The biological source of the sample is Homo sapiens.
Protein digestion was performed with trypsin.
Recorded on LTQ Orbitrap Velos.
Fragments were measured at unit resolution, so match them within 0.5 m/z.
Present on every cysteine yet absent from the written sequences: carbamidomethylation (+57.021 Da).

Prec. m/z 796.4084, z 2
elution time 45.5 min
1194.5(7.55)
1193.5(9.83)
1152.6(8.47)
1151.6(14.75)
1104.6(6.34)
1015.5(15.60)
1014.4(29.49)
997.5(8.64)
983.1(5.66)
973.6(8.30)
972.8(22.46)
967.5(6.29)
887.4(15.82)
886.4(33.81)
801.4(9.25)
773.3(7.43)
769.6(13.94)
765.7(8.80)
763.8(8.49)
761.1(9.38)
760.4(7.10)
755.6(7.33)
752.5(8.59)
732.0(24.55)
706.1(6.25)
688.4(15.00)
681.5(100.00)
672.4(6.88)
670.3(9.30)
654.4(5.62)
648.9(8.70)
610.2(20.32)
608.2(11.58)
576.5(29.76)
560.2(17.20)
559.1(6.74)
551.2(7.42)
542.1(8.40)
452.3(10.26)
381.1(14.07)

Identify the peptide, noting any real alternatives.
1. ETPLHQLYSAAFSK (99%)

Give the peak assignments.
y3: 381.1
y4: 452.3
b5-H2O: 560.2
y10²⁺: 576.5
y6: 610.2
y12-H2O²⁺: 672.4
y12²⁺: 681.5
b6-H2O: 688.4
y13²⁺: 732.0
y7: 773.3
b7-H2O: 801.4
y8: 886.4
y8 iso1: 887.4
y9-NH3: 997.5
y9: 1014.4
y9 iso1: 1015.5
y10: 1151.6
y10 iso1: 1152.6
b11-H2O: 1193.5

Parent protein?
Inactive serine protease PAMR1 (PAMR1, Q6UXH9), residues 368 to 381.

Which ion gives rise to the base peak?
m/z: 681.5 | Ion: y12²⁺ | Description: the last 12 residues (PLHQLYSAAFSK), charge 2+